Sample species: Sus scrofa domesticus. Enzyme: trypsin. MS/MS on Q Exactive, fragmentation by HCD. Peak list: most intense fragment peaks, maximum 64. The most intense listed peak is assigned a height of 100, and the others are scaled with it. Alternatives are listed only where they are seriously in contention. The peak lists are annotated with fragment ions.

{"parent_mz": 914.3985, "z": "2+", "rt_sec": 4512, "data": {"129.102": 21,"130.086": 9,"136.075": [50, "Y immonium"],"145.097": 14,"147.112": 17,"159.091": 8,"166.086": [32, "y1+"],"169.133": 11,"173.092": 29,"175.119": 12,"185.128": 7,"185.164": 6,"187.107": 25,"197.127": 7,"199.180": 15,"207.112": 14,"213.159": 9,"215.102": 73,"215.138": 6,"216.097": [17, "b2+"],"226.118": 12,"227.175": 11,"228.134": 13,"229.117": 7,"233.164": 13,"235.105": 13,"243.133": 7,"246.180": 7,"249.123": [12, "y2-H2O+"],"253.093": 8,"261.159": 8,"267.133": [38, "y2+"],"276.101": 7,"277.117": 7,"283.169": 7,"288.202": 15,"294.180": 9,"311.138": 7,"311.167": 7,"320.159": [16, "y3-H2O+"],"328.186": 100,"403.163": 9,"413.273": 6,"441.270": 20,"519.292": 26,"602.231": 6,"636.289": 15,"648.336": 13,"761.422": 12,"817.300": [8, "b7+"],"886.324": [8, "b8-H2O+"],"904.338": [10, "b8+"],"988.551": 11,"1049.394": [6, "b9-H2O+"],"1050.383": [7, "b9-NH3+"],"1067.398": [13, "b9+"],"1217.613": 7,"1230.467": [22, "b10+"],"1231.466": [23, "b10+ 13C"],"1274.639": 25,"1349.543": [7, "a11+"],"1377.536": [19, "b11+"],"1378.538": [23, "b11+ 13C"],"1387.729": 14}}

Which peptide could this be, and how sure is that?
1. SQEGYDHSYYFIATF | 0.99

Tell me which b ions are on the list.
b2, b7, b8, b9, b10 and b11.

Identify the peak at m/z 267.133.
The m/z 267.133 peak is y2+, meaning the last 2 residues (TF), charge 1+.

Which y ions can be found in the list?
y1 and y2.